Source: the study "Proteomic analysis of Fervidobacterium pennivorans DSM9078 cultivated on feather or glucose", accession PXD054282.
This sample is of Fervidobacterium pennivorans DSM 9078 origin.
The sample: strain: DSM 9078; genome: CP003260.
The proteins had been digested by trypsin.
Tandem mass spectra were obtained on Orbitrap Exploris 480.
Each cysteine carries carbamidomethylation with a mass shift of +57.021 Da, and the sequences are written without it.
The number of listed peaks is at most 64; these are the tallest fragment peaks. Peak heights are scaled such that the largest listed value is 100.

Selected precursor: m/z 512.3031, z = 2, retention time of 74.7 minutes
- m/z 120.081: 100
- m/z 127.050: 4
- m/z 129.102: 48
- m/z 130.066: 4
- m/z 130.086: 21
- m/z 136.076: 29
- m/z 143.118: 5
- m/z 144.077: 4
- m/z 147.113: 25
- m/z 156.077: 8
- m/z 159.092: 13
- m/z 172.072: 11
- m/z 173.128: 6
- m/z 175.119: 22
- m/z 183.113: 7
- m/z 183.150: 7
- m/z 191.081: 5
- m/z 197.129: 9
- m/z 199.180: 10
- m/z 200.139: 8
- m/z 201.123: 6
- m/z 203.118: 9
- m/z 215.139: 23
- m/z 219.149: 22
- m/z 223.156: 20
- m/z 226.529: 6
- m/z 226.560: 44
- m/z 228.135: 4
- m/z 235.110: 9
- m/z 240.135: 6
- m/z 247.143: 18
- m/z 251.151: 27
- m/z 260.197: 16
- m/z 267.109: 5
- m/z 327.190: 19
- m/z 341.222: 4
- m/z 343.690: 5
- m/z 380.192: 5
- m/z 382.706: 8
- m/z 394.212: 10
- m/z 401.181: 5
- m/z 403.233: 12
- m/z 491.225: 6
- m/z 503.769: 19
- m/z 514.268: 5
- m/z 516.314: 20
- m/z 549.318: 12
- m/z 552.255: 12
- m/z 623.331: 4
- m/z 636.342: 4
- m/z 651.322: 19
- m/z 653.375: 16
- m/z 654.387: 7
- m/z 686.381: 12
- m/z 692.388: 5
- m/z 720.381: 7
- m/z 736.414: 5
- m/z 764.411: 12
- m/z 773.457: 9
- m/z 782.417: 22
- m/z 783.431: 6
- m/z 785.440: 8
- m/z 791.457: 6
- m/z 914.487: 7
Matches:
* HLWDVILK (99%)
Modifications: none | Formula: C50H78N12O11 | Theoretical neutral mass: 1022.5913 Da | Mass error: +0.3 ppm | Explained intensity: 29% | Cleavages seen: 5 of 7 | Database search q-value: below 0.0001 | Protein's organism: Fervidobacterium pennivorans | Precursor neutral mass: 1022.592 Da
Fragment assignments:
y1-H2O	129.10
y1-NH3	130.09
y1	147.11
Imm-W	159.09
a2	223.16
b2	251.15
y2	260.20
b6++	382.71
internal WDV	401.18
internal LWDV	514.27
b4	552.26
a5	623.33
b5	651.32
a6	736.41
b6	764.41
y6	773.46